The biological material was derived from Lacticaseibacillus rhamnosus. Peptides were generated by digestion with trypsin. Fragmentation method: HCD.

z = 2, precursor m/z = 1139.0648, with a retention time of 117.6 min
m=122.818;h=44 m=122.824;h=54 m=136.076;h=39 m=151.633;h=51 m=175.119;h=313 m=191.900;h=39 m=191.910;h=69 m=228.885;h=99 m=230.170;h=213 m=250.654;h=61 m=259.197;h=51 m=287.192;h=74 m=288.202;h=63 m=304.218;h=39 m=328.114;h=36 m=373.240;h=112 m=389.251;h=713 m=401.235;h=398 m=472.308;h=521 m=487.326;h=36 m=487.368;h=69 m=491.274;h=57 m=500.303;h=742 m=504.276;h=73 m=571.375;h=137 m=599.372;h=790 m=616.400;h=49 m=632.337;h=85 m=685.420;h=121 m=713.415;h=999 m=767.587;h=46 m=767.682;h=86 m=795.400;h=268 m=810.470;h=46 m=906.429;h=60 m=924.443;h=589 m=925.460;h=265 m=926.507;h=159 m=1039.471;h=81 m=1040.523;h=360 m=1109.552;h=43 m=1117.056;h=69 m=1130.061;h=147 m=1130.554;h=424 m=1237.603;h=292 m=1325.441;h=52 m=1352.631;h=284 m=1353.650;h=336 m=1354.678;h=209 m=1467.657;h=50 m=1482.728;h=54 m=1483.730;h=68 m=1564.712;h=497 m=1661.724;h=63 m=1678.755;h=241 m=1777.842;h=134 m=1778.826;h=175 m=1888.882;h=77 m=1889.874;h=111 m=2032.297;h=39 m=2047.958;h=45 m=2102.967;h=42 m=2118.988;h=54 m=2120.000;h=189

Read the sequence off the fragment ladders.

The precursor m/z of 1139.0648 at charge 2+ translates to a neutral mass of 2276.115 Da.

Reading from the C-terminal end, the y series starts at water plus a proton (19.018):
y1 175.119: +156.101 = R
y2 288.202: +113.083 = L/I
y3 389.251: +101.049 = T
y4 504.276: +115.025 = D
y? 632.337: +128.061 = perhaps Q, or A + G (order unknown)
y? 795.400: +163.063 = Y
y? 924.443: +129.043 = E
y? 1039.471: +115.028 = D
y? 1237.603: +198.132 = a gap consistent with V + V
y? 1352.631: +115.028 = D
y? 1467.657: +115.026 = D
y? 1564.712: +97.055 = P
y? 1678.755: +114.043 = N
Mass difference, last y ion to MH+: 598.37 = a gap of unknown composition

In the b series, reading runs from the N-terminus and begins at a proton (1.007):
b1 287.192: +286.185 = G with the terminal +229.16
b2 401.235: +114.043 = N
b3 500.303: +99.068 = V
b4 599.372: +99.069 = V
b5 713.415: +114.043 = N
b6 810.470: +97.055 = P
b8 1040.523: +230.053 = a gap consistent with D + D
b? 1482.728: +442.205 = a gap of unknown composition
b? 1888.882: +406.154 = a gap of unknown composition
Gap from the last b ion to MH+ - H2O: 370.23 = a gap of unknown composition

These steps get as far as [TMT6plex]-GNVVNPDD(198.132 Da)DEY(128.061 Da)DTLR, leaving the gaps open. I and L are not distinguished.

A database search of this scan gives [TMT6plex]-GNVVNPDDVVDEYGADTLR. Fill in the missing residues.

- VV: calculated 198.137, observed 198.132
- GA: calculated 128.059, observed 128.061
The whole peptide comes to 2276.112 Da, against 2276.115 measured.

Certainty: 0.99
Identified fragments: 175.119 -> y1; 288.202 -> y2; 389.251 -> y3; 504.276 -> y4; 632.337 -> y6; 795.400 -> y7; 924.443 -> y8; 1039.471 -> y9; 1237.603 -> y11; 1352.631 -> y12; 1467.657 -> y13; 1564.712 -> y14; 1678.755 -> y15; 287.192 -> b1; 401.235 -> b2; 500.303 -> b3; 599.372 -> b4; 713.415 -> b5; 810.470 -> b6; 1040.523 -> b8; 1482.728 -> b12; 1888.882 -> b16; 906.429 -> y8-H2O; 1661.724 -> y15-NH3; 259.197 -> a1; 373.240 -> a2; 472.308 -> a3; 571.375 -> a4; 685.420 -> a5; 1130.061 -> prec-H2O^2; 1130.554 -> prec-NH3^2; 328.114 -> int(PDD); 136.076 -> immonium Y; 230.170 -> intact tag; 1483.730 -> b12+i; 1889.874 -> b16+i